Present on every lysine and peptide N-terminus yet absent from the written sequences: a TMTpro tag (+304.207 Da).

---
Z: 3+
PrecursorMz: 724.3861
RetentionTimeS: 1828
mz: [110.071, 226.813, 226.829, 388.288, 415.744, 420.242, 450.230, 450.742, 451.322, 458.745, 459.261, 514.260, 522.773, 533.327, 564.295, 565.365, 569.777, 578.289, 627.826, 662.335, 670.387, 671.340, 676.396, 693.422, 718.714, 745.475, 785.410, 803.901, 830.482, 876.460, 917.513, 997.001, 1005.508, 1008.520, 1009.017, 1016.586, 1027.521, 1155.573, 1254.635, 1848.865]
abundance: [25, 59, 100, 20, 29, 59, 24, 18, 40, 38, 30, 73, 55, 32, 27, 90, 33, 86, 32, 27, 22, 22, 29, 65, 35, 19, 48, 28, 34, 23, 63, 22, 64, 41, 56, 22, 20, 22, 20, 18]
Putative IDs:
1. DIHDNQQVSHQNK [99%]
Modified residues: only the fixed ones | Monoisotopic mass: 2170.1376 Da | Precursor mass error: -0.5 ppm | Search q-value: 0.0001 | Taxon: Bdellovibrio bacteriovorus | Precursor neutral mass: 2170.136 Da | Order taken from the database: none
Fragment matches: 110.07 H immonium; 415.74 y(4)++; 420.24 b(1)+; 450.23 b(5)++; 451.32 y(1)+; 459.26 y(5)++; 514.26 b(6)++; 533.33 b(2)+; 565.37 y(2)+; 569.78 b(7)-NH3++; 578.29 b(7)++; 627.83 b(8)++; 662.34 b(9)-H2O++; 670.39 b(3)+; 671.34 b(9)++; 676.40 y(3)-NH3+; 693.42 y(3)+; 718.71 p-NH3+++; 785.41 b(4)+; 803.90 b(11)++; 830.48 y(4)+; 876.46 y(12)++; 917.51 y(5)+; 1016.59 y(6)+; 1027.52 b(6)+; 1155.57 b(7)+; 1254.64 b(8)+

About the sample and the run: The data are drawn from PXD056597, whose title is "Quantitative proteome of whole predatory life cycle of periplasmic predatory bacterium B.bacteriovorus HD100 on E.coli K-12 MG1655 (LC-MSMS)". Organism(s): Bdellovibrio bacteriovorus HD100. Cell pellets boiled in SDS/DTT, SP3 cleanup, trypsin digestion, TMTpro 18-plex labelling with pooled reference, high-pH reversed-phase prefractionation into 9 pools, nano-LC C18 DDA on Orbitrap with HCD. The protease used was trypsin. Spectra were acquired on Orbitrap Fusion Lumos.